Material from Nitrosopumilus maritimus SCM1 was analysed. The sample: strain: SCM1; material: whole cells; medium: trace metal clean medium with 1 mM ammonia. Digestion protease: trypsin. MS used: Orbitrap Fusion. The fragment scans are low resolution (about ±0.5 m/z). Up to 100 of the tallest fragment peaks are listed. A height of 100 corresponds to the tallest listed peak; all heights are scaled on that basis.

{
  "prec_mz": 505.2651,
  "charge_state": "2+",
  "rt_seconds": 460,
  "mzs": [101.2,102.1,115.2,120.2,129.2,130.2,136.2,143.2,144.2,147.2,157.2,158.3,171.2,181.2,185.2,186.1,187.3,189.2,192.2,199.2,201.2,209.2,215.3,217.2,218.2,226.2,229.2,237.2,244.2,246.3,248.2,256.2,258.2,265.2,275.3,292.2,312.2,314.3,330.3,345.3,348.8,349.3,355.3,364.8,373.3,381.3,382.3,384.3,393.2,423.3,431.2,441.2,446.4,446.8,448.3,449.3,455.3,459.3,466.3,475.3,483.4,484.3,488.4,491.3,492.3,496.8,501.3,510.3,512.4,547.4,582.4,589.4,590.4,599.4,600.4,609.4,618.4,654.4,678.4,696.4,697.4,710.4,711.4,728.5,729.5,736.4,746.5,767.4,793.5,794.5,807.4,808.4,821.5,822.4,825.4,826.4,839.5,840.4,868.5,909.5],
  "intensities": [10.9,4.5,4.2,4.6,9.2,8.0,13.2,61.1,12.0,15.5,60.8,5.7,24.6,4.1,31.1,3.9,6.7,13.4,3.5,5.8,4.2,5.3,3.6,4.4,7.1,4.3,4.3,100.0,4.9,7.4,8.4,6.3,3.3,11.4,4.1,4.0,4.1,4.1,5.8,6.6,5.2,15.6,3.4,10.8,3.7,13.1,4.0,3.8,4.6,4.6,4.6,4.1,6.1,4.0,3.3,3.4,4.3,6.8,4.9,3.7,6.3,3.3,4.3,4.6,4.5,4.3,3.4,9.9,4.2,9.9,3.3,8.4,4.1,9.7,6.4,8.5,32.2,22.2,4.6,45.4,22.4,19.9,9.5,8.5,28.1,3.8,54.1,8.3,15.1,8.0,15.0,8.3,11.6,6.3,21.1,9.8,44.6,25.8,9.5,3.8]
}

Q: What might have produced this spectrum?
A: AIEPSYTTK
Estimated confidence: 0.99
Not ruled out: -

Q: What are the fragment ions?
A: 129.2 y1-H2O; 136.2 immonium Y; 147.2 y1; 157.2 a2; 185.2 b2; 248.2 y2; 314.3 b3; 349.3 y3; 393.2 b4-H2O; 512.4 y4; 599.4 y5; 678.4 y6-H2O; 696.4 y6; 697.4 y6 iso1; 807.4 y7-H2O; 825.4 y7; 826.4 y7 iso1

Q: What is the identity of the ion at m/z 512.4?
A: The ion y4 accounts for m/z 512.4: the last 4 residues (YTTK), charge 1+.